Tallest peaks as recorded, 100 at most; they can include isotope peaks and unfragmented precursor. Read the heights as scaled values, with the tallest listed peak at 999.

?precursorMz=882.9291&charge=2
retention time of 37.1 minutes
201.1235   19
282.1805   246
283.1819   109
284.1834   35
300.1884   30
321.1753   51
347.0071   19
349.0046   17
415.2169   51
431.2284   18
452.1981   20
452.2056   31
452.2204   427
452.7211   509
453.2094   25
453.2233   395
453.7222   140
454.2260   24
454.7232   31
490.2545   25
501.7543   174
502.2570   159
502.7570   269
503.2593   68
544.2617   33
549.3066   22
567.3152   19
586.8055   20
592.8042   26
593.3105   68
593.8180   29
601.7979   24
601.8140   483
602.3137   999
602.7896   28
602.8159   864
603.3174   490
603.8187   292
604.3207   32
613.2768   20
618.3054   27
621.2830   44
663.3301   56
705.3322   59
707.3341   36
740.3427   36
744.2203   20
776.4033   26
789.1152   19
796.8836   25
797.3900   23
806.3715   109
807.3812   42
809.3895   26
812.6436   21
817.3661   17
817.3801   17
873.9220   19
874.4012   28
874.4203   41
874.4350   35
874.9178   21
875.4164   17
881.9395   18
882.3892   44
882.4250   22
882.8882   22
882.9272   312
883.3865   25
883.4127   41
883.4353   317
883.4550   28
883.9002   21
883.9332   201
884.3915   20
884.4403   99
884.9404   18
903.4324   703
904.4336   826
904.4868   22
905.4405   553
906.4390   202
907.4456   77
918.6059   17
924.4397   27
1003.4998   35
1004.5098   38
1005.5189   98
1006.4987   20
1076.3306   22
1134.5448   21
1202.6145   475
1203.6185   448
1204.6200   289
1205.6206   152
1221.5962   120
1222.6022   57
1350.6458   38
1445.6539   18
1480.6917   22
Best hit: TALEESETQLDNISSK, probability 90%
Modifications: none
Calculated monoisotopic mass: 1763.8425 Da
Mass error: +0.6 ppm
Intensity explained: 14%
Bond coverage: 10 of 15
Protein match: Uncharacterized protein (NEF87_002893, A0ABY6HTD0)
Protein's organism: Candidatus Lokiarchaeum
Residues the ladder does not order: T1-A2, D11-I13, S14-K16
Marked peaks: 321.1753 y3; 663.3301 y6; 776.4033 y7; 904.4868 y8; 1005.5189 y9; 1134.5448 y10; 1221.5962 y11; 1350.6458 y12; 740.3427 y13^2; 796.8836 y14^2; 415.2169 b4; 544.2617 b5; 602.7896 y11-NH3^2; 613.2768 b6-H2O; 873.9220 parent-H2O^2; 874.4203 parent-NH3^2; 882.9272 parent^2; 797.3900 y14^2 isotope; 874.9178 parent-NH3^2 isotope; 875.4164 parent-NH3^2 2nd isotope; 883.4353 parent^2 isotope; 883.9332 parent^2 2nd isotope; 884.4403 parent^2 3rd isotope; 1222.6022 y11 isotope

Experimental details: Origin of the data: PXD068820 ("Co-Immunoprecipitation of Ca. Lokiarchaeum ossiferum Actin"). This one is from Candidatus Lokiarchaeum ossiferum. The study asks which proteins interact with the archaeal actin homologue (Lokiactin) in the Asgard archaeon Candidatus Lokiarchaeum ossiferum, as part of work on actin-dependent protrusion dynamics and crawling motility. Formaldehyde-crosslinked enrichment cultures were lysed, and Lokiactin complexes were immunoprecipitated with an anti-Lokiactin antibody, with IgG beads as the negative control, in replicate pull-downs. The sample: material: formaldehyde-crosslinked cell lysate; treatment: anti-Lokiactin antibody pull-down; extract: immunoprecipitation, on-bead digest. Protease for the digest: trypsin. Spectra from timsTOF HT.